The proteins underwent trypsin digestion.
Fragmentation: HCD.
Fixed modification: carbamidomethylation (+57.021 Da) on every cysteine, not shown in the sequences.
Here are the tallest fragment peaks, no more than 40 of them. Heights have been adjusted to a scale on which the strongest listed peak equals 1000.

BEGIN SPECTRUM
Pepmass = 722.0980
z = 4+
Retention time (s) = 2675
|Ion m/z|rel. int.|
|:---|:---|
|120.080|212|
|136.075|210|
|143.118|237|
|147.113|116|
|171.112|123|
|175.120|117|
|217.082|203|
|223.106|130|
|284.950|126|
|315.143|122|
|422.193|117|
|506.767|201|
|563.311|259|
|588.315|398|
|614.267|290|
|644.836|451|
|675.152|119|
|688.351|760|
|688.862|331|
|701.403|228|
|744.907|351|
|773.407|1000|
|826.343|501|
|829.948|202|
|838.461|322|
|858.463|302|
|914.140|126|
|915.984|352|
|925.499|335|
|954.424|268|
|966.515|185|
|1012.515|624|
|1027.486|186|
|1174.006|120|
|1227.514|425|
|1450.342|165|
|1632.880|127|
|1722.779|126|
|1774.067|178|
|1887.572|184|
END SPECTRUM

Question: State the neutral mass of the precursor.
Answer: By the relation M = (m/z − 1.00728) × 4, M is 2884.363 Da.

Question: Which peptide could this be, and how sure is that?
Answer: [Acetyl]-NWRDPDQTDGLGLSYLSSHIANVER [high]

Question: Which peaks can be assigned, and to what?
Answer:
136.075 immonium Y
175.120 y1
217.082 int. TD
315.143 a2
506.767 y9^2+
563.311 y10^2+
588.315 y5
614.267 b4
644.836 y11^2+
688.351 y12^2+
701.403 y6
744.907 y13^2+
773.407 y14^2+
826.343 b6
829.948 y15^2+
838.461 y7
858.463 y16^2+
915.984 y17^2+
925.499 y8
954.424 b7
966.515 y18^2+
1012.515 y9
1227.514 b10

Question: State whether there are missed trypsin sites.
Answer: Cleavage was missed after R3, for a total of 1.

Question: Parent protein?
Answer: Gelsolin (GSN, P06396), residues 395 to 419.